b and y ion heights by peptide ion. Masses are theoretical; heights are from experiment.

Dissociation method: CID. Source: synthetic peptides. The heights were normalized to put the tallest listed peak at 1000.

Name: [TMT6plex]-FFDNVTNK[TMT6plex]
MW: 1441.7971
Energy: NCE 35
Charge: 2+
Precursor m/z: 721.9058
376.276:120 y1
377.239:190 b1
490.319:120 y2
524.307:100 b2
591.366:290 y3
639.334:1000 b3
690.435:100 y4
753.377:170 b4
804.478:890 y5
852.445:170 b5
919.505:160 y6
953.493:60 b6
1066.573:230 y7
1067.536:170 b7

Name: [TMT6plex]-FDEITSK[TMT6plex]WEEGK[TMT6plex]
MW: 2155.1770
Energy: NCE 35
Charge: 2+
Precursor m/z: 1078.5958
376.276:20 y1
377.239:50 b1
433.297:260 y2
492.266:360 b2
562.340:240 y3
621.308:290 b3
640.369:10 b7(2+)
661.379:60 y7(2+)
691.382:110 y4
711.903:40 y8(2+)
733.408:10 b8(2+)
734.392:170 b4
768.445:140 y9(2+)
797.930:120 b9(2+)
832.967:1000 y10(2+)
835.440:130 b5
862.451:200 b10(2+)
877.462:280 y5
890.480:190 y11(2+)
922.472:80 b6
1234.720:120 y6
1279.730:190 b7
1321.752:220 y7
1422.799:370 y8
1465.809:140 b8
1535.883:210 y9
1594.852:270 b9
1664.926:400 y10
1723.894:370 b10
1779.953:100 y11
1780.916:120 b11

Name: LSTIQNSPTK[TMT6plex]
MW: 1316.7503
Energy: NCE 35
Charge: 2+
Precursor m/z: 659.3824
302.171:30 b3
376.276:140 y1
388.229:10 y5(2+)
415.255:50 b4
452.258:70 y6(2+)
477.323:50 y2
508.801:90 y7(2+)
543.314:100 b5
559.324:100 y8(2+)
574.376:1000 y3
602.840:40 y9(2+)
744.389:160 b7
775.451:350 y5
903.510:280 y6
942.489:30 b9
1016.594:20 y7

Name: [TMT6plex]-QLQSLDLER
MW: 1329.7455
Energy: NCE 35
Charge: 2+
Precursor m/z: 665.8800
304.162:20 y2
358.229:210 b1
417.246:640 y3
471.313:110 b2
532.273:40 y4
599.371:190 b3
645.357:40 y5
686.403:100 b4
732.389:90 y6
799.488:90 b5
860.447:80 y7
914.514:1000 b6
973.531:230 y8
1027.599:100 b7
1156.641:200 b8

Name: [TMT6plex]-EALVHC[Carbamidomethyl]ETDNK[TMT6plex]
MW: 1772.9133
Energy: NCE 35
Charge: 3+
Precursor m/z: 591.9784
303.176:14 y3(2+)
359.213:56 b1
376.276:375 y1
390.234:319 b5(2+)
418.222:14 y5(2+)
430.250:69 b2
470.250:319 b6(2+)
490.319:528 y2
498.237:139 y6(2+)
534.771:375 b7(2+)
543.334:264 b3
566.766:333 y7(2+)
585.295:194 b8(2+)
605.346:222 y3
616.301:56 y8(2+)
642.402:1000 b4
672.843:28 y9(2+)
699.830:208 b10(2+)
706.393:500 y4
708.361:97 y10(2+)
779.461:333 b5
835.436:278 y5
995.467:208 y6